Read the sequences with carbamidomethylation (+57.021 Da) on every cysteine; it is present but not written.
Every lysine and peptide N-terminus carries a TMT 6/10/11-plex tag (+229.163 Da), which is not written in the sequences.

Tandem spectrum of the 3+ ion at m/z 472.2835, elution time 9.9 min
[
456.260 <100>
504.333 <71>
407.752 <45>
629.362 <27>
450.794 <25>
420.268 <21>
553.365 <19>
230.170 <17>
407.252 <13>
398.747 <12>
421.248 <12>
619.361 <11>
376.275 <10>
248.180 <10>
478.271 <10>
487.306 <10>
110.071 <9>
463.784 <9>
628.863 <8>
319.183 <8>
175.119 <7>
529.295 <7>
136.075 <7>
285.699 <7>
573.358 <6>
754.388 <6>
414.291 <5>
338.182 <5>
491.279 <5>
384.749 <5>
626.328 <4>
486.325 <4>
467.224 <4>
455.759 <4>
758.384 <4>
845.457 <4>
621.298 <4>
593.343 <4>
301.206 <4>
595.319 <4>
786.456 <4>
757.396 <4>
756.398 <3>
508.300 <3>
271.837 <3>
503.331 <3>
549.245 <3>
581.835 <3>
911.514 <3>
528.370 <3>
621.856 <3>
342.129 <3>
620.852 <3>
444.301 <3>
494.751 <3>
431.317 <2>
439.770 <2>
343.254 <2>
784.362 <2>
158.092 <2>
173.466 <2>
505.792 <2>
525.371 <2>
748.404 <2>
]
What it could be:
1. ALRPEN[Deamidated]QK (confidence 99%)
Modified residues: deamidation on N6
Precursor error: -4.2 ppm
Matched intensity: 46%
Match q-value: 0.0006
Stretches of unproven order: none
What each peak is: [(230.170, "tag ion"), (285.699, "b(3)++"), (301.206, "b(1)"), (342.129, "int. PEN[Deamidated]"), (376.275, "y(1)"), (398.747, "b(5)++"), (414.291, "b(2)"), (456.260, "b(6)++"), (486.325, "y(2)-H2O"), (487.306, "y(2)-NH3"), (504.333, "y(2)"), (553.365, "b(3)-NH3"), (619.361, "y(3)"), (748.404, "y(4)"), (845.457, "y(5)"), (911.514, "b(6)")]

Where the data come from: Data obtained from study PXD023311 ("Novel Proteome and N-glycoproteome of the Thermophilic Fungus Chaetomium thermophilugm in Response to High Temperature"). Taxonomy: Thermochaetoides thermophila. Conditions of this sample: strain: CGMCC 3.17990; material: mycelium; medium: CCM medium; time: 3 days growth; temperature: 30, 50 and 55 °C mixed in one TMT set; fraction: 18. The digestion used trypsin. The peptide ions were fragmented by HCD; the mass spectrometer was Q Exactive Plus.